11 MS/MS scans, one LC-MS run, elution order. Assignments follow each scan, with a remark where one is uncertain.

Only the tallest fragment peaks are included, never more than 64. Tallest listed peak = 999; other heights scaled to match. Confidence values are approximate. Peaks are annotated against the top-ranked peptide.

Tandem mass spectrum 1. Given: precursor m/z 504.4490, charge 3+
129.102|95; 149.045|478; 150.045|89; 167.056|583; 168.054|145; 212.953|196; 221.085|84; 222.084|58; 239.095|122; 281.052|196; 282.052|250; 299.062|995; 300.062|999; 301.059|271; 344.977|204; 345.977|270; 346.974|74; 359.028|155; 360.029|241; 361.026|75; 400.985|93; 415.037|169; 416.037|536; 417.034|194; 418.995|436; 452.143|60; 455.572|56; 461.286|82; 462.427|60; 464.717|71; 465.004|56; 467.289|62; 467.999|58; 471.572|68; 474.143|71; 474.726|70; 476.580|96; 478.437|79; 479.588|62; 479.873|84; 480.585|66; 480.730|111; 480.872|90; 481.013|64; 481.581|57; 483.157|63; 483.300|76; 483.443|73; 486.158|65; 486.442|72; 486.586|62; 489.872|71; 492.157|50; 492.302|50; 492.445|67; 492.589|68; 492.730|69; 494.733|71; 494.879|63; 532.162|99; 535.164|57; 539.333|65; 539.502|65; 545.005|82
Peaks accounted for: no assignments
Call: not identified
Neutral mass: 1510.325 Da

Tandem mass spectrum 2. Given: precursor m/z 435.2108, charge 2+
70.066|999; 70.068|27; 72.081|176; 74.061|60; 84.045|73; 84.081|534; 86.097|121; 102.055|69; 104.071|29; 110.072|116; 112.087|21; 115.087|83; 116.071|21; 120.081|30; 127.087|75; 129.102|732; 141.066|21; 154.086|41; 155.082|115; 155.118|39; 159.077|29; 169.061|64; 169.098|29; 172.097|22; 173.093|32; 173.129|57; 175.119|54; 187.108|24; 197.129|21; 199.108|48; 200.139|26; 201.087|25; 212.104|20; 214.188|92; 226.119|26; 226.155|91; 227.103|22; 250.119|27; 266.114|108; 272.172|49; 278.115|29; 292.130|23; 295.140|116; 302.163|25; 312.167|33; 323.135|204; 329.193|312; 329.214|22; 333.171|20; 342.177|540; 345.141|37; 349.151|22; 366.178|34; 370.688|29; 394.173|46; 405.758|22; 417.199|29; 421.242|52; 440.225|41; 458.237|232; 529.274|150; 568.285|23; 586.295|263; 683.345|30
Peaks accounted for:
- y1 +R, 175.119
- y2 +P, 272.172
- y3 +G, 329.193
- y4 +E, 458.237
- y5 +A, 529.274
- y6 +G, 586.295
- y7 +P, 683.345
- y7^2, 342.177
- y8^2 +G, 370.688
- y3-NH3, 312.167
- y4-H2O, 440.225
- y6-H2O, 568.285
- y7-H2O^2, 333.171
- b2-H2O, 169.061
- b3-H2O, 266.114
- b4-H2O, 323.135
- b5-H2O, 394.173
- a1, 102.055
- a2, 159.077
- internal GP-CO, 127.087
- internal GP, 155.082
- internal AE-CO, 173.093
- internal AE, 201.087
- internal GPG, 212.104
- internal PGA, 226.119
- P immonium, 70.066
- E-H2O immonium, 84.045
- R-NH3 immonium, 112.087
Call: EGPGAEGPR (prob. 99%)
Precursor error: +3.6 ppm
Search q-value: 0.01
Protein's organism: Homo sapiens
Neutral mass: 868.407 Da

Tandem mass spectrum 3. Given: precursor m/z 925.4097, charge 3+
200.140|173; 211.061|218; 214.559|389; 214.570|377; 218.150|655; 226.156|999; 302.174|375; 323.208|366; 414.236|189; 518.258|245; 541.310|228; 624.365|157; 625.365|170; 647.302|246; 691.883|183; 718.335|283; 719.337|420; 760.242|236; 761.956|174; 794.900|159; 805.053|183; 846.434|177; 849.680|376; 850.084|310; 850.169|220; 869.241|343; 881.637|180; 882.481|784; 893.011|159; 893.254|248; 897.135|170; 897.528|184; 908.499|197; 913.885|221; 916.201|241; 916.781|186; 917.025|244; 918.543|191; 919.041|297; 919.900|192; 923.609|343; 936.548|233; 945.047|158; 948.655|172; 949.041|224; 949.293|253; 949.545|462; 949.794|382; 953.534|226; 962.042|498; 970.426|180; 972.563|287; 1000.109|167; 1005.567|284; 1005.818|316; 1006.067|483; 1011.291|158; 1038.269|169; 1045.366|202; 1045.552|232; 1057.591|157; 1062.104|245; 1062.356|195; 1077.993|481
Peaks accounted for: no assignments
Call: none found
Neutral mass: 2773.207 Da

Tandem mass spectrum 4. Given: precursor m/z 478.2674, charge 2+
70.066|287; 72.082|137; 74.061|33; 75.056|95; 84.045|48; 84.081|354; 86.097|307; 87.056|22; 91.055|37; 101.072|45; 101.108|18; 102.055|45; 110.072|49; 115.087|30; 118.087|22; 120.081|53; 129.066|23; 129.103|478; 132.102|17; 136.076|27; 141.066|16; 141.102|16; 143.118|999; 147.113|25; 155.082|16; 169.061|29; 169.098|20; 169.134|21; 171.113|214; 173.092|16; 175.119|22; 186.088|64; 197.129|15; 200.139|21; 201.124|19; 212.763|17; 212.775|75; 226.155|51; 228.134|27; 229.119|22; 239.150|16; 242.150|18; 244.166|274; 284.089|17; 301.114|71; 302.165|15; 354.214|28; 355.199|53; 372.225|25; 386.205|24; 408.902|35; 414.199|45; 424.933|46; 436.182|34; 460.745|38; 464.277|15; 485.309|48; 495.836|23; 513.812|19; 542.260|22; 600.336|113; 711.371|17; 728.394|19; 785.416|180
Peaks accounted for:
- y1 +K, 147.113
- y2 +P, 244.166
- y3 +Q, 372.225
- y4 +I, 485.309
- y5 +D, 600.336
- y6 +Q, 728.394
- y7 +G, 785.416
- b2 +GI, 171.113
- b3 +G, 228.134
- y1-H2O, 129.103
- y2-H2O, 226.155
- y3-H2O, 354.214
- y3-NH3, 355.199
- y6-NH3, 711.371
- a2, 143.118
- a3, 200.139
- internal GQ, 186.088
- internal DI-CO, 201.124
- internal DI, 229.119
- internal IQ, 242.150
- internal GQD, 301.114
- internal IGQD, 414.199
- P immonium, 70.066
- Q-NH3 immonium, 84.045
- K-NH3 immonium, 84.081
- L/I immonium, 86.097
- Q immonium, 101.072
- K immonium, 101.108
Call: GIGQDIQPK (prob. 99%)
Precursor error: +7.1 ppm
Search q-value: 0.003
Protein's organism: Homo sapiens
Neutral mass: 954.520 Da

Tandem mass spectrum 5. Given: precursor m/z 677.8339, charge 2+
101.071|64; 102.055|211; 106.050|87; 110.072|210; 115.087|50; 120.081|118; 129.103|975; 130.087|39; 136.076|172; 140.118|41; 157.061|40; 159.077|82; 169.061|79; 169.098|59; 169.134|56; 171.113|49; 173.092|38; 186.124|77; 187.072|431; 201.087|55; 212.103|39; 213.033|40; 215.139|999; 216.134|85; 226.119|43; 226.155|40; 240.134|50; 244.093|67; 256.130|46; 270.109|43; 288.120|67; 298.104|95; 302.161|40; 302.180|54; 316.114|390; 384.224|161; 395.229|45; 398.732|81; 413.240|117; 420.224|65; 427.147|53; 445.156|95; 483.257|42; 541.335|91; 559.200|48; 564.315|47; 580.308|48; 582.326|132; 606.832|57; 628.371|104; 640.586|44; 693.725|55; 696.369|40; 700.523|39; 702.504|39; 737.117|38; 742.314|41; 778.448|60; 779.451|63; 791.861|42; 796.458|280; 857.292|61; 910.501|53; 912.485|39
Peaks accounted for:
- y2 +PV, 215.139
- y4 +PT, 413.240
- y5 +K, 541.335
- y6 +S, 628.371
- y8 +PA, 796.458
- y8^2, 398.732
- y9 +N, 910.501
- b2 +(ac)-SG, 187.072
- b3 +E, 316.114
- b4 +E, 445.156
- b5 +N, 559.200
- y4-H2O, 395.229
- y8-H2O, 778.448
- b2-H2O, 169.061
- b3-H2O, 298.104
- b4-H2O, 427.147
- a1, 102.055
- a2, 159.077
- a3, 288.120
- internal PA, 169.098
- internal NP, 212.103
- internal SK, 216.134
- internal KP, 226.155
- internal EN, 244.093
- internal PAS, 256.130
- internal PASK, 384.224
- internal PASKPT, 582.326
Call: (ac)-SGEENPASKPTPV (prob. 99%)
Precursor error: +8.9 ppm
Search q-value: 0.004
Protein's organism: Homo sapiens
Neutral mass: 1353.653 Da

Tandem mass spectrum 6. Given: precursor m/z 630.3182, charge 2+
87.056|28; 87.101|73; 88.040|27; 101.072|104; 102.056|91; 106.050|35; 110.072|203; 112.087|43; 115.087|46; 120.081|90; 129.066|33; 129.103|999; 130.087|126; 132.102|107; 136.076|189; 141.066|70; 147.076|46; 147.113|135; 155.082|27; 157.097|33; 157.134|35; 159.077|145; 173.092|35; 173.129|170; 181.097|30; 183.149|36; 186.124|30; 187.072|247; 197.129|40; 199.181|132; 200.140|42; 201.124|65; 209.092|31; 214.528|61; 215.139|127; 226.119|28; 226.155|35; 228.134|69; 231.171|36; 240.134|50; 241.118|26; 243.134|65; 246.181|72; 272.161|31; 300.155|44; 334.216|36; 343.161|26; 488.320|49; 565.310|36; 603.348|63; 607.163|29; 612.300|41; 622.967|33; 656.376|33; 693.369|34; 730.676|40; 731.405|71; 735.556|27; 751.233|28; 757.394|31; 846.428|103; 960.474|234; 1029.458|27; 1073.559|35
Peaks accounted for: no assignments
Call: no peptide assigned
Neutral mass: 1258.622 Da

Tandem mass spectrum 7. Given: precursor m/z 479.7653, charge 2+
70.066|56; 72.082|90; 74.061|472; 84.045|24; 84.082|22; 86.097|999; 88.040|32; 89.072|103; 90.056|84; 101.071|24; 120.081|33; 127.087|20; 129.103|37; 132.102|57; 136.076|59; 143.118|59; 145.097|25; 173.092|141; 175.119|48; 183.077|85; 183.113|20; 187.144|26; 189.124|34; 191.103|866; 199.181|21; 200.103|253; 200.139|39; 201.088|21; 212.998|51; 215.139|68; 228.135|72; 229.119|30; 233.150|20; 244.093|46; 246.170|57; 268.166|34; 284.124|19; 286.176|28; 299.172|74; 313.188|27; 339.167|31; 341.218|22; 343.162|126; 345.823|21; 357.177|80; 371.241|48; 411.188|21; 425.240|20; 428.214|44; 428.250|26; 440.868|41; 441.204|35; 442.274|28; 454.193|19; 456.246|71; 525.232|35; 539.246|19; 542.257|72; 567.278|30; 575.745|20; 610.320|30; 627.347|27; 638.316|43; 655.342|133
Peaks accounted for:
- y1 +A, 90.056
- y2 +T, 191.103
- b2 +AQ, 200.103
- b3 +V, 299.172
- b4 +E, 428.214
- b5 +N, 542.257
- b6 +L, 655.342
- y2-H2O, 173.092
- y3-H2O, 286.176
- b2-NH3, 183.077
- b4-NH3, 411.188
- b5-NH3, 525.232
- b6-NH3, 638.316
- a6, 627.347
- internal IT-CO, 187.144
- internal QV-CO, 200.139
- internal IT, 215.139
- internal QV, 228.135
- internal VE, 229.119
- internal EN, 244.093
- internal QVE-H2O, 339.167
- internal NLI, 341.218
- internal VEN, 343.162
- internal QVE, 357.177
- internal VENL, 456.246
- V immonium, 72.082
- T immonium, 74.061
- E-H2O immonium, 84.045
- L/I immonium, 86.097
- Q immonium, 101.071
Call: AQVENLITA (prob. 98%)
Precursor error: +3.1 ppm
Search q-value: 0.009
Protein's organism: Homo sapiens
Neutral mass: 957.516 Da

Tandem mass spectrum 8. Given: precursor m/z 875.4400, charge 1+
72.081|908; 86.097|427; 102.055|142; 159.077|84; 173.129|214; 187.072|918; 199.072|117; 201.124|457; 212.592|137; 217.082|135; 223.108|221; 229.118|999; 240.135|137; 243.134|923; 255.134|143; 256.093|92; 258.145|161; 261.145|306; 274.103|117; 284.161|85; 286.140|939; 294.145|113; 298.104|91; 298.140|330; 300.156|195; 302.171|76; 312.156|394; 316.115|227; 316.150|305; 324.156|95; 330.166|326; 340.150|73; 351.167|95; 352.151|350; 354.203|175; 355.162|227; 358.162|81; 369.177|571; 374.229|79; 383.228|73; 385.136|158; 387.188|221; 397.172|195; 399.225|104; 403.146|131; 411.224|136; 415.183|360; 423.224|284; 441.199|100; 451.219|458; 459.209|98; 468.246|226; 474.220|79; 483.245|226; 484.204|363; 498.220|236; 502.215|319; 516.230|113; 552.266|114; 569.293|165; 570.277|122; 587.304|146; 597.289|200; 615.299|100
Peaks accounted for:
- y2 +EL, 261.145
- y3 +I, 374.229
- b2 +GE, 187.072
- b3 +V, 286.140
- b4 +E, 415.183
- b5 +S, 502.215
- b6 +I, 615.299
- y2-H2O, 243.134
- b4-H2O, 397.172
- b5-H2O, 484.204
- b6-H2O, 597.289
- a2, 159.077
- a3, 258.145
- a4, 387.188
- a5, 474.220
- a6, 587.304
- internal VES-H2O, 298.140
- internal ESI-H2O, 312.156
- internal VES, 316.150
- internal ESI, 330.166
- internal EVE-H2O, 340.150
- internal EVE, 358.162
- internal ESIE, 459.209
- V immonium, 72.081
- L/I immonium, 86.097
- E immonium, 102.055
Call: GEVESIEL (prob. 75%); or EGESVLEL (prob. 10%); or something unlisted (prob. 15%)
Different peptides fit this precursor.
Neutral mass: 874.433 Da

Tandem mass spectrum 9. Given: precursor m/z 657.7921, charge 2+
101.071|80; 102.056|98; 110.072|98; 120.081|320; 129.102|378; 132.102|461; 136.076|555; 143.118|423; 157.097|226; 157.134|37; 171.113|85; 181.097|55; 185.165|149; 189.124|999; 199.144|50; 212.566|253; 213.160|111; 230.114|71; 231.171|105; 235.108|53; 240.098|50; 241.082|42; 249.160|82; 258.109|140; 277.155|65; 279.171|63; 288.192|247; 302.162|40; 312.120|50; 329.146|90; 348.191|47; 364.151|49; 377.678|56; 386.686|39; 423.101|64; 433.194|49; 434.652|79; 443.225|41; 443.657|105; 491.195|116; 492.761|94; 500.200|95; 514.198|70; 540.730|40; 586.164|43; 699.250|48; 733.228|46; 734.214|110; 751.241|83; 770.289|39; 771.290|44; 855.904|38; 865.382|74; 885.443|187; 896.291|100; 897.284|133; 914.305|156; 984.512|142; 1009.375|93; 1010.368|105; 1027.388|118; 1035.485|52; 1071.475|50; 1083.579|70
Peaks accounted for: no assignments
Call: unassigned
Neutral mass: 1313.570 Da

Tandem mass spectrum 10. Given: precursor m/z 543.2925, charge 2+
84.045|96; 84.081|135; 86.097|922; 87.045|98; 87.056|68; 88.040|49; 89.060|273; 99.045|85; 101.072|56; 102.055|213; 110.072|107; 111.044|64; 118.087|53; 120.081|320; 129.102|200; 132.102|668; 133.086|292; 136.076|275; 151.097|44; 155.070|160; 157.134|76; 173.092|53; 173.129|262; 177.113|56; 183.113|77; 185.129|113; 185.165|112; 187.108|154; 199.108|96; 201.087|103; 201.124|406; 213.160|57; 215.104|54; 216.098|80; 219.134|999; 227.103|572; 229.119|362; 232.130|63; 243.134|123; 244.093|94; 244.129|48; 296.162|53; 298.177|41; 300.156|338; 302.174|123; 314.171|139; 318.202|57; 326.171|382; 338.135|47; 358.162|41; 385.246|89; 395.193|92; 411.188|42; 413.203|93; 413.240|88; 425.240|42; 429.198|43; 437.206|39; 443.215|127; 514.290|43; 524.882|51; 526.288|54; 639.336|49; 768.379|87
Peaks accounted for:
- y1 +L, 132.102
- y2 +S, 219.134
- y3 +V, 318.202
- b2 +VE, 229.119
- b3 +A, 300.156
- b4 +L, 413.240
- b6 +EP, 639.336
- b7 +E, 768.379
- y5-H2O, 526.288
- a2, 201.124
- a4, 385.246
- internal EAL-H2O, 296.162
- internal EAL, 314.171
- internal PEV, 326.171
- internal PEVS, 413.203
- internal EALE, 443.215
- E-H2O immonium, 84.045
- L/I immonium, 86.097
- E immonium, 102.055
Call: VEALEPEVSL (prob. 98%)
Precursor error: +4.8 ppm
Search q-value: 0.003
Protein's organism: Homo sapiens
Neutral mass: 1084.570 Da

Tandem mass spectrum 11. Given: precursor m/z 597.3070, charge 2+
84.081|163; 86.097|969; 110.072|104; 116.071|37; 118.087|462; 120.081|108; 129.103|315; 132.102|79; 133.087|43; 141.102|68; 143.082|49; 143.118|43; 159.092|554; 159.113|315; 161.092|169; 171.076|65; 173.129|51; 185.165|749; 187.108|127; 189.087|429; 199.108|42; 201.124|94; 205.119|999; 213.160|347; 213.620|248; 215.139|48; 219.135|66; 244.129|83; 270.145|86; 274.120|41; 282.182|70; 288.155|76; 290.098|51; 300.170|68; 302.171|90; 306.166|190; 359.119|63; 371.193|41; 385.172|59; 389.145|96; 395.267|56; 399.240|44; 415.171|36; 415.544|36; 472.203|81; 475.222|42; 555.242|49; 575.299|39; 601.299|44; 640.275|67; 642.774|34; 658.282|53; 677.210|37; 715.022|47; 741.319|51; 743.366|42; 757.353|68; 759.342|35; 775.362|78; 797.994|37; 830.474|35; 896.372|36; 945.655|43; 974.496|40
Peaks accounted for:
- y1 +V, 118.087
- y2 +S, 205.119
- y3 +T, 306.166
- b2 +VL, 213.160
- b3 +W, 399.240
- b5 +SD, 601.299
- b7 +SS, 775.362
- y2-H2O, 187.108
- y3-H2O, 288.155
- y6-H2O, 575.299
- b7-H2O, 757.353
- a2, 185.165
- internal TS-CO, 161.092
- internal TS-H2O, 171.076
- internal SI-CO, 173.129
- internal TS, 189.087
- internal SI, 201.124
- internal IT, 215.139
- internal WS, 274.120
- internal SDS, 290.098
- internal LW, 300.170
- internal SIT, 302.171
- internal WSD, 389.145
- L/I immonium, 86.097
- W immonium, 159.092
Call: VLWSDSSITSV (prob. 98%)
Precursor error: +1.6 ppm
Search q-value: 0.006
Protein's organism: Homo sapiens
Neutral mass: 1192.599 Da

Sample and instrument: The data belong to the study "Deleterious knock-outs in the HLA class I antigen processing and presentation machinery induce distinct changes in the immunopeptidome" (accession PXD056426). Sample from Homo sapiens. HLA-I complexes immunoprecipitated with cross-linked W6/32 antibody from 10^8 cells, C18 desalting, iRT spike-in; Easy-nLC 1200 with 450 mm C18 column, 120 min gradient, Q Exactive HF-X, DDA Top20 and DIA. Sample conditions: strain: HAP1; material: cultured cells; extract: HLA class I immunopeptides (W6/32 immunoprecipitation). Digestion enzyme: none used. How were the ions fragmented? By HCD.